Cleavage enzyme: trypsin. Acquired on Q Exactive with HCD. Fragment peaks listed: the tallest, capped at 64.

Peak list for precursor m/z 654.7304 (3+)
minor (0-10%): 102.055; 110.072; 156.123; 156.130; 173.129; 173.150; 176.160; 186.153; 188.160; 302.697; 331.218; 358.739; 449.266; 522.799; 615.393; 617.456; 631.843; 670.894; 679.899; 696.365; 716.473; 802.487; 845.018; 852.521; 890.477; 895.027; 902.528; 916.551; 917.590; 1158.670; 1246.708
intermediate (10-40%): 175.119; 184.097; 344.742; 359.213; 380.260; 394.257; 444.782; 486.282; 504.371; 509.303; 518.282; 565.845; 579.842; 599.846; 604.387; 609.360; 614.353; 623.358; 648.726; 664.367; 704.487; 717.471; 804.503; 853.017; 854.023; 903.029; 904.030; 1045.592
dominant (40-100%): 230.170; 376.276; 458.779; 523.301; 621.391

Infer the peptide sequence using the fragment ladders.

Taking the precursor at m/z 654.7304 with its charge of 3+, we get a neutral mass of 1961.169 Da.

For the y series, read from the C-terminus and start from water plus a proton (19.018):
y1 376.276: +357.258 = K(+229.16)
y ion 604.387: +228.111 = possibly D + L/I, or E + V, or M + P
y ion 717.471: +113.084 = L/I
y ion 804.503: +87.032 = S
y ion 917.590: +113.087 = L/I
y ion 1246.708: +329.118 = unidentified residues
Step from the last y ion to MH+: 715.47 = possibly E + K(+229.16), after taking off the terminal +229.16

Stepping through the b ions from the N-terminus, beginning from a proton (1.007):
b1 359.213: +358.206 = E with the terminal +229.16
b2 716.473: +357.260 = K(+229.16)
b4 916.551: +200.078 = possibly A + E
b5 1045.592: +129.041 = E
b6 1158.670: +113.078 = L/I

Result: (+229.16)-EK(+229.16)[gap 200.078]ELSL[gap 228.111]K(+229.16), incomplete where a mass is shown. Each L may be isoleucine.

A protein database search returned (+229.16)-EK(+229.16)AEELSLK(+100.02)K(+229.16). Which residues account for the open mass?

Gap 200.078 -> AE (200.080)
Gap 228.111 -> K(+100.02) (228.111)
Peptide mass: 1961.165 Da (calculated).

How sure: strong, 90%
Fragment ions:
102.055 → imm. E
230.170 → intact tag
302.697 → y2 2+
331.218 → a1
358.739 → b2 2+
359.213 → b1
376.276 → y1
394.257 → b3 2+
458.779 → b4 2+
523.301 → b5 2+
579.842 → b6 2+
604.387 → y2
614.353 → b7-H2O 2+
623.358 → b7 2+
648.726 → precursor-H2O 3+
670.894 → b8-H2O 2+
679.899 → b8 2+
716.473 → b2
717.471 → y3
802.487 → y9 2+
804.503 → y4
916.551 → b4
917.590 → y5
1045.592 → b5
1158.670 → b6
1246.708 → y8